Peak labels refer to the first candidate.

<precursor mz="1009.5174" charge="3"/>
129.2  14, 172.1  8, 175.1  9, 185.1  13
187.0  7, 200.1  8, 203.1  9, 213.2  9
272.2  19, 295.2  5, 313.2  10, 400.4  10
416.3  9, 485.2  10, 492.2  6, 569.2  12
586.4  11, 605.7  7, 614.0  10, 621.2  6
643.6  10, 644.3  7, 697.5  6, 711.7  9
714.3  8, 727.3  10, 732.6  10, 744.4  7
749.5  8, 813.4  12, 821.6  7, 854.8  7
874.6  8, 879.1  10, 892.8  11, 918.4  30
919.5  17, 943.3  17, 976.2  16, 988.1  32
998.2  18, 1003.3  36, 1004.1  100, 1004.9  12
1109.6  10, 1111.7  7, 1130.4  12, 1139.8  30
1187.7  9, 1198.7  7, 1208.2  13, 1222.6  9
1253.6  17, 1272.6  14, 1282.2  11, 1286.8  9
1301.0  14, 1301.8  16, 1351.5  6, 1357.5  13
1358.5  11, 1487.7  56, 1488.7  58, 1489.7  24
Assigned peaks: no assignments
Matches: no reliable match

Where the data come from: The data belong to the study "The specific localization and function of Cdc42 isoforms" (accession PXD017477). Taxon: Homo sapiens. Cleaved with trypsin. Instrument: Orbitrap Fusion; fragmentation: HCD. Fragment masses are of low resolution, good to about 0.5 m/z.